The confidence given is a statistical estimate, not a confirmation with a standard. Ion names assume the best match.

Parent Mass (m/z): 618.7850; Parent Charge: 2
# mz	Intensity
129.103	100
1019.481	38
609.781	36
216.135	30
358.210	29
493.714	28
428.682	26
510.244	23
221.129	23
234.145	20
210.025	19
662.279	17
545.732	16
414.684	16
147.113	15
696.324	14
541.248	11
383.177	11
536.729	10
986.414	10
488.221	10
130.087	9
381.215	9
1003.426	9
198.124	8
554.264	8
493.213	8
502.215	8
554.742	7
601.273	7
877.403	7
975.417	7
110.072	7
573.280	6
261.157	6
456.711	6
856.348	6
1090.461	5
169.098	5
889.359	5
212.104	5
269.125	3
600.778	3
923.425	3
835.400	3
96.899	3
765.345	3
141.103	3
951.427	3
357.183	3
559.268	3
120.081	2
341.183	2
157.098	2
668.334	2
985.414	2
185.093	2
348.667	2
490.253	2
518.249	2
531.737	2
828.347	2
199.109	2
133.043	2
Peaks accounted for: 110.072 is imm(H) | 120.081 is imm(F) | 129.103 is y1-H2O | 130.087 is y1-NH3 | 133.043 is imm(C(cam)) | 147.113 is y1 | 216.135 is y2-H2O | 234.145 is y2 | 269.125 is b2-NH3 | 348.667 is b5++ | 381.215 is y3 | 428.682 is b6++ | 493.213 is b7-H2O++ | 502.215 is b7++ | 536.729 is b8-H2O++ | 541.248 is y4 | 545.732 is b8++ | 554.264 is y8++ | 559.268 is b4 | 609.781 is precursor-H2O++ | 668.334 is a5 | 696.324 is b5 | 856.348 is b6 | 951.427 is y7 | 985.414 is b7-H2O | 1003.426 is b7 | 1090.461 is b8
Likeliest peptide: ERIC[Carbamidomethyl]HC[Carbamidomethyl]FSK - secure, 99%
Calculated mass: 1235.5539 Da
Precursor error: +1.2 ppm
Bond coverage: 7 of 8
Neutral mass: 1235.555 Da

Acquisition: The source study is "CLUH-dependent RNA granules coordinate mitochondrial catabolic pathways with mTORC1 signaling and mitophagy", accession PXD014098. This one is from Mus musculus. The study asks how the mRNA-binding protein CLUH organises mitochondrial metabolism in liver cells in response to nutrients. Label-free proteomics compared primary hepatocytes from liver-specific Cluh knockout mice and wild-type littermates, under basal glucose-rich medium and after 2 h of HBSS starvation. Conditions of this sample: material: primary hepatocytes; genotype: liver-specific Cluh knockout. The proteins were cleaved with trypsin. Fragmentation: HCD; instrument: Q Exactive.